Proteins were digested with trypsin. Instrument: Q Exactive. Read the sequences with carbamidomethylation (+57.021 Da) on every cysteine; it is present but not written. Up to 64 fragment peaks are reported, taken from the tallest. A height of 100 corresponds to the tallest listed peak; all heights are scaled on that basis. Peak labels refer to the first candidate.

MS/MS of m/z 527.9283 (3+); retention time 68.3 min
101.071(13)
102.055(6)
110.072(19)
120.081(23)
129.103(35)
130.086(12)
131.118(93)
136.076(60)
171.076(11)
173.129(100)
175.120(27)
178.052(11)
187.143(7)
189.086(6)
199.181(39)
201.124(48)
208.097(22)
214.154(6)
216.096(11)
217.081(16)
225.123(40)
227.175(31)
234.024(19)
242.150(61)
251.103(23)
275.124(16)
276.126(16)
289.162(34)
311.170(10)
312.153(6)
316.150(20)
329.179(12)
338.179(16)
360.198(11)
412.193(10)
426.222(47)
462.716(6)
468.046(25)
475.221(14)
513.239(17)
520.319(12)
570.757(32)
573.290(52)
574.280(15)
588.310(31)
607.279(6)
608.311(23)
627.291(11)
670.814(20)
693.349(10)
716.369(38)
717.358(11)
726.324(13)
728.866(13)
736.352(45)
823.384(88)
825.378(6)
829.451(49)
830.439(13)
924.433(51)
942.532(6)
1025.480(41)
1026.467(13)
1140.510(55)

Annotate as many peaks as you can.
y1 175.120, y2 289.162, y3 426.222, y4 573.290, y5 736.352, y6 823.384, y6 2+ 412.193, y7 924.433, y7 2+ 462.716, y8 1025.480, y8 2+ 513.239, y9 1140.510, y9 2+ 570.757, y11 2+ 670.814, b2 242.150, b3 329.179, y12-NH3 2+ 726.324, b2-NH3 225.123, b3-H2O 311.170, b3-NH3 312.153, a2 214.154, TS-H2O internal 171.076, SL-CO internal 173.129, TS internal 189.086, SL internal 201.124, QS internal 216.096, DT internal 217.081, SY internal 251.103, SLD internal 316.150, imm Q 101.071, imm H 110.072, imm F 120.081, imm Y 136.076

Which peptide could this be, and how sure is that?
LQSLDTTSYFHNR - 0.99

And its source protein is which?
Putative leucine-rich repeat-containing, plant-type, leucine-rich repeat domain, L (RchiOBHm_Chr3g0480401, A0A2P6RDN4, Rosa chinensis), residues 310 to 322.

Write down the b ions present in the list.
b2 and b3.

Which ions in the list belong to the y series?
y1, y2, y3, y4, y5, y6, y7, y8, y9 and y11.

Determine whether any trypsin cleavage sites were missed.
Zero.